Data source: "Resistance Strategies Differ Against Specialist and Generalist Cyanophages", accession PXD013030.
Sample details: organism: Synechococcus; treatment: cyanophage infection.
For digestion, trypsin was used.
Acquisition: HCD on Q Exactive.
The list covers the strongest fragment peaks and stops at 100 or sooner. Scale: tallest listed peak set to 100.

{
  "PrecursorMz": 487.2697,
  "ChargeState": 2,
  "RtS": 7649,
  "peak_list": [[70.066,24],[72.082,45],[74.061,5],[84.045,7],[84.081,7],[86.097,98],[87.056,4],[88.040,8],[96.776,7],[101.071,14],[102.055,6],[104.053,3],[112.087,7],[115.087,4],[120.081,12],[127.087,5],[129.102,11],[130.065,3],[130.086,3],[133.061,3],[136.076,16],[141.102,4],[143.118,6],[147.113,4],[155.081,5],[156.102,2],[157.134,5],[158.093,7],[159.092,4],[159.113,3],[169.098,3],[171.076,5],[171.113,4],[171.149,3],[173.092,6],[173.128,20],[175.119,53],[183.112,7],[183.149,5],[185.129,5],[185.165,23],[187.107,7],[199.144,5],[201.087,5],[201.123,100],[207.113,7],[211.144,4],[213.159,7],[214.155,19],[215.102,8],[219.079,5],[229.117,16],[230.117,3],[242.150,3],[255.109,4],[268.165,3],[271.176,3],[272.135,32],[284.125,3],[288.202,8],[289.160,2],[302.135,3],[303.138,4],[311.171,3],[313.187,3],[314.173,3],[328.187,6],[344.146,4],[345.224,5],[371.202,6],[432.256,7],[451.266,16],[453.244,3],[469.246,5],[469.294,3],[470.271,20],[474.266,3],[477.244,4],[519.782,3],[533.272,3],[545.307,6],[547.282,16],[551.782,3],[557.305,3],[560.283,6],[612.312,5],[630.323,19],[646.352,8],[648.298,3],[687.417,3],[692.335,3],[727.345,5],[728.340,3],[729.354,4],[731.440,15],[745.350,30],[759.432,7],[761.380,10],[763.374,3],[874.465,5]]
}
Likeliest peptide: VDLVDLGSR - 99%
Formula: C41H72N12O15
Theoretical neutral mass: 972.5240 Da
Precursor error: +0.9 ppm
Explained intensity: 29%
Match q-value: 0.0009
Order taken from the database: L6-S8
Fragment annotation: 72.082 imm V | 86.097 imm L/I | 88.040 imm D | 112.087 imm R-NH3 | 158.093 y(1)-NH3 | 175.119 y(1) | 187.107 a(2) | 215.102 b(2) | 328.187 b(3) | 432.256 y(4) | 547.282 y(5) | 646.352 y(6) | 759.432 y(7) | 874.465 y(8)
Apparently also in the isolation window: SLGTPLEAM[+15.9949]AEAVR/3 at m/z 487.59, with 201.123 b(2) | 345.224 y(3) | 474.266 y(4) | 545.307 y(5) | 692.335 y(6) | 763.374 y(7)